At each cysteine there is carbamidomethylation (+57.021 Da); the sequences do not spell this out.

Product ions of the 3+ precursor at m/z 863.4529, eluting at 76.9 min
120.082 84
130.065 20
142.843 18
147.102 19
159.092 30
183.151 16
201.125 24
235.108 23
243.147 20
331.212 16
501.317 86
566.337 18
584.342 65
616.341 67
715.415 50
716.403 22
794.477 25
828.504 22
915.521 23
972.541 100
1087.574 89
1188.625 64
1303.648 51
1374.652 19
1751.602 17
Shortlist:
#1 DLNKLPIWSFADTN(+0.98)GSLVDGLGVR [99%]
Modifications: deamidation on N14; Chemical formula: C116H182N30O37; Calculated mass: 2587.3282 Da; Error: +3.3 ppm; Intensity explained: 87%; Cleavages seen: 12 of 23; Species: Brucella abortus; Precursor neutral mass: 2587.337 Da
Assignments:
  972.541 y10
  1087.574 y11
  501.317 y5
  120.082 immonium F
  616.341 y6
  584.342 b5
  1188.625 y12
  1303.648 y13
  715.415 y7
  159.092 immonium W
  794.477 b7
  201.125 a2
  915.521 y9
  235.108 SF internal
  828.504 y8
  243.147 NK internal
  566.337 b5-H2O
  331.212 y3

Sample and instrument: The specimen is from Brucella abortus. Protease used: trypsin. Instrument: Q Exactive.